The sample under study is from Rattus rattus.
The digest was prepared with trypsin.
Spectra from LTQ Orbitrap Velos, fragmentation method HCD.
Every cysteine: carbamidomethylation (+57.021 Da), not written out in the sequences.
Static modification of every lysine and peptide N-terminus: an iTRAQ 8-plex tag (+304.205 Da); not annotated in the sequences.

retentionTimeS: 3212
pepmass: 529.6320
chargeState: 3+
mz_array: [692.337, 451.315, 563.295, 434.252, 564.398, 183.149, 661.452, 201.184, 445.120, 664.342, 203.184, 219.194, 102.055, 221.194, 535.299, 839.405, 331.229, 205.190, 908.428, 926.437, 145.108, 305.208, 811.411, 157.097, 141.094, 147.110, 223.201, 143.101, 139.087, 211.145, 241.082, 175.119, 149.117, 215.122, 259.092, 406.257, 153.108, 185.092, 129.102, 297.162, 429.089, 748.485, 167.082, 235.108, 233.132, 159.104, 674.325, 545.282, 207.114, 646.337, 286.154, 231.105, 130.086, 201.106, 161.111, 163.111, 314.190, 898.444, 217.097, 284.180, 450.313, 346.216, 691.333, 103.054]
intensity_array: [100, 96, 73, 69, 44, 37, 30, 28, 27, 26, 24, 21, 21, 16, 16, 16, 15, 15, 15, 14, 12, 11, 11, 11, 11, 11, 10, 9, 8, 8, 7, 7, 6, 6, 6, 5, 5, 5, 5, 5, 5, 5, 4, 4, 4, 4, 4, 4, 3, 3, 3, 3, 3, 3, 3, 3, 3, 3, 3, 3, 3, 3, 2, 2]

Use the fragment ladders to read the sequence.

Neutral mass 1585.874 Da (precursor m/z 529.6320, 3+).

y ladder as read from the C-terminus, with water plus a proton (19.018) as the base:
y1 451.315: +432.297 = K(+304.21)
y2 564.398: +113.083 = L/I
y3 661.452: +97.054 = P
y4 748.485: +87.033 = S
What is left from the last y ion to MH+: 838.40 = an unresolved gap

b ions read from the N-terminal end; the starting point is a proton (1.007):
b1 434.252: +433.245 = E with the terminal +304.21
b2 563.295: +129.043 = E
b3 692.337: +129.042 = E
b4 839.405: +147.068 = F
b5 926.437: +87.032 = S
Interval from the last b ion to the full peptide (MH+ less H2O): 642.43 = an unresolved gap

Assigned peptide EEEFSPLK, theoretical mass 1585.881 Da. These steps cannot tell L from I.

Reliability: almost certain, 99%
Annotated peaks: 451.315 (y1) | 564.398 (y2) | 661.452 (y3) | 331.229 (y3++) | 748.485 (y4) | 434.252 (b1) | 563.295 (b2) | 692.337 (b3) | 839.405 (b4) | 926.437 (b5) | 545.282 (b2-H2O) | 674.325 (b3-H2O) | 908.428 (b5-H2O) | 406.257 (a1) | 535.299 (a2) | 664.342 (a3) | 811.411 (a4) | 898.444 (a5) | 157.097 (int(SP-CO)) | 167.082 (int(SP-H2O)) | 183.149 (int(PL-CO)) | 185.092 (int(SP)) | 207.114 (int(FS-CO)) | 211.145 (int(PL)) | 217.097 (int(FS-H2O)) | 235.108 (int(FS)) | 241.082 (int(EE-H2O)) | 259.092 (int(EE)) | 102.055 (immonium E) | 305.208 (whole tag)